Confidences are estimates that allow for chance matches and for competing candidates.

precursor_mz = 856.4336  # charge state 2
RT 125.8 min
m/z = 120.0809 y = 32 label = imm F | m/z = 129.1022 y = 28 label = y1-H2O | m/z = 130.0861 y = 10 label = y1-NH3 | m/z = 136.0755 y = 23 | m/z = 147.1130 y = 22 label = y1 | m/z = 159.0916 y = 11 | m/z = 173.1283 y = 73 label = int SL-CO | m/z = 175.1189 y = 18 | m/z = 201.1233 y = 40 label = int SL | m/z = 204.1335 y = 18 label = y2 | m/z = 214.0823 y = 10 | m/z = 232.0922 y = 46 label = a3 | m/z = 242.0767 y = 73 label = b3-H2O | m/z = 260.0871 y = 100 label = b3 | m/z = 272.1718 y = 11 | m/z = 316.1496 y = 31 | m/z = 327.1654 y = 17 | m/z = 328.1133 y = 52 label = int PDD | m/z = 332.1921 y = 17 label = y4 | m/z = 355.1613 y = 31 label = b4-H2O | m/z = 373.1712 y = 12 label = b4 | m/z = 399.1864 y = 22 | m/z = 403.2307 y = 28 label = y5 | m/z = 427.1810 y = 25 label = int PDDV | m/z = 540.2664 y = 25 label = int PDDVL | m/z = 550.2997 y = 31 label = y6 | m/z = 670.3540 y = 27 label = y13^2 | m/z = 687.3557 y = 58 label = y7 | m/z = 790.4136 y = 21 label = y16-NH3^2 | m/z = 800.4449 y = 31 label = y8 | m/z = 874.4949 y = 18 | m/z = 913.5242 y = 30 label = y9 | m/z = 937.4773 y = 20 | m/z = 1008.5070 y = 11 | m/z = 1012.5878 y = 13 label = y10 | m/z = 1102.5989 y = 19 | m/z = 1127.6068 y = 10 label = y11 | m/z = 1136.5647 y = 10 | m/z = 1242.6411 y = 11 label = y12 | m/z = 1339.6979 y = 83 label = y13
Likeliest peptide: [Formyl]-SGSLPDDVLLHFAGAGK - 40%; SGS[Formyl]LPDDVLLHFAGAGK - 25%; S[Formyl]GSLPDDVLLHFAGAGK - 20%
The site of the modification is ambiguous.
Measured neutral mass: 1710.853 Da

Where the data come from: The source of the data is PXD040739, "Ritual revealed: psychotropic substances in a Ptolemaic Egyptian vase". Experimental condition: material: archaeological vase residue (pulverized pottery); extract: SDS digest with trypsin (S-Trap). Digestion: trypsin. Spectra were recorded on Q Exactive Plus using HCD fragmentation.